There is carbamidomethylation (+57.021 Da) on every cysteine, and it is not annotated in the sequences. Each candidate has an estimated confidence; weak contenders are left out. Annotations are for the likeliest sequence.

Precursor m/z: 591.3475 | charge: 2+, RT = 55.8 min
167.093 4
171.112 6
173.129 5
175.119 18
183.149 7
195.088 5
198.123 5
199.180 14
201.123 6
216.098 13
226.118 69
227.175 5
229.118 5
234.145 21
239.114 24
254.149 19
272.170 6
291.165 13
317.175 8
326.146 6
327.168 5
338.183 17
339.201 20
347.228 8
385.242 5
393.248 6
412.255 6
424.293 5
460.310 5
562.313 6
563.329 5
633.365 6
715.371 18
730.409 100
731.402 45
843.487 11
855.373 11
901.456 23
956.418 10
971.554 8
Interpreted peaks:
730.409  y8
234.145  y2
339.201  b3
291.165  y3
843.487  y9
971.554  y10
183.149  a2
562.313  y6
633.365  y7
327.168  int. PATG
Potential peptides:
  IPQIPATGIGSK (confidence 99%)
Mods: none | Chemical formula: C53H92N14O16 | Calculated monoisotopic mass: 1180.6816 Da | Explained intensity: 34% | Backbone bonds with an ion: 7 of 11 | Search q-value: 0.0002

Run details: Tissue lysis, acetone precipitation, reduction and alkylation, trypsin digestion, ZipTip C18 cleanup; nano-LC on a 50 cm PepMap C18 column with a Q Exactive, data-dependent top-10 HCD, label-free quantification. Recorded for this sample: organism: Carassius carassius. Protein digestion was performed with trypsin. What were the spectra measured on? Q Exactive.